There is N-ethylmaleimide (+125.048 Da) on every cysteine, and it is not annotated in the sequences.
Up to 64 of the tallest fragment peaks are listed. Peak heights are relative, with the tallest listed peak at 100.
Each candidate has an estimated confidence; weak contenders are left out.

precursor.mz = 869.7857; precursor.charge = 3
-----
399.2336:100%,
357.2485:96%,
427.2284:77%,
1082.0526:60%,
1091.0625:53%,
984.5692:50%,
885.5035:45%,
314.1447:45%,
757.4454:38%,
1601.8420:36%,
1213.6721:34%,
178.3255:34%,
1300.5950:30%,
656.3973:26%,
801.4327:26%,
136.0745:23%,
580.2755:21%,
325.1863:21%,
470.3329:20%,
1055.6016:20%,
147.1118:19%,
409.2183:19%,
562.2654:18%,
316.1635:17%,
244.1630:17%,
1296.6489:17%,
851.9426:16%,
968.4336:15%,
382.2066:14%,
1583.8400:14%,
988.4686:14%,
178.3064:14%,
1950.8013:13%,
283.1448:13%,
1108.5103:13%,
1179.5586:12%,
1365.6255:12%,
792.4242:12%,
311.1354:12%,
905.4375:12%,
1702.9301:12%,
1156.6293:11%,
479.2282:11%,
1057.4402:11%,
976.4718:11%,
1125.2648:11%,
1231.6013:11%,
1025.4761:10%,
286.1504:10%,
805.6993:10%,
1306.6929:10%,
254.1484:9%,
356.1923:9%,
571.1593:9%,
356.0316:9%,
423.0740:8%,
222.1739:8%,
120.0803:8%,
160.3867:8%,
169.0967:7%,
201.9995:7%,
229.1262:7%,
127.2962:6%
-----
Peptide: AGGAGIPAFYTPAGYGTAVQTGEIPIK [very strong]
Chemical formula: C120H183N29O36
Theoretical neutral mass: 2606.3381 Da
Error: -1.1 ppm
Explained intensity: 70%
Bond coverage: 14 of 26
Observed mass: 2606.335 Da
Residues the ladder does not order: A1-G5, P7-Y10, P12-G14, G16-T17, G22-E23, P25-I26
Interpreted peaks:
-----
399.2336:100% = a6,
357.2485:96% = y3,
427.2284:77% = b6,
1082.0526:60% = y21-H2O^2,
1091.0625:53% = y21^2,
984.5692:50% = y9,
885.5035:45% = y8,
314.1447:45% = b5,
757.4454:38% = y7,
1601.8420:36% = y16,
1213.6721:34% = y12,
178.3255:34% = none,
1300.5950:30% = none,
656.3973:26% = y6,
801.4327:26% = y16^2,
136.0745:23% = immonium Y,
580.2755:21% = internal-PAFYT,
325.1863:21% = none,
470.3329:20% = y4,
1055.6016:20% = y10,
147.1118:19% = y1,
409.2183:19% = b6-H2O,
562.2654:18% = none,
316.1635:17% = internal-PAF,
244.1630:17% = none,
1296.6489:17% = none,
851.9426:16% = y17^2,
968.4336:15% = none,
382.2066:14% = none,
1583.8400:14% = y16-H2O,
988.4686:14% = none,
178.3064:14% = none,
1950.8013:13% = none,
283.1448:13% = internal-FY-CO,
1108.5103:13% = none,
1179.5586:12% = none,
1365.6255:12% = none,
792.4242:12% = y16-H2O^2,
311.1354:12% = internal-FY,
905.4375:12% = b10,
1702.9301:12% = none,
1156.6293:11% = none,
479.2282:11% = internal-PAFY,
1057.4402:11% = none,
976.4718:11% = none,
1125.2648:11% = none,
1231.6013:11% = b14,
1025.4761:10% = none,
286.1504:10% = a5,
805.6993:10% = none,
1306.6929:10% = none,
254.1484:9% = none,
356.1923:9% = none,
571.1593:9% = none,
356.0316:9% = none,
423.0740:8% = none,
222.1739:8% = none,
120.0803:8% = immonium F,
160.3867:8% = none,
169.0967:7% = internal-PA,
201.9995:7% = none,
229.1262:7% = none,
127.2962:6% = none
-----

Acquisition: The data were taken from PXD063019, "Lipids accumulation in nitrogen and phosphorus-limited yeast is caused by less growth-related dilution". Species in the dataset: Yarrowia lipolytica and Rhodotorula toruloides. Digestion protease: trypsin. Fragmentation method: HCD.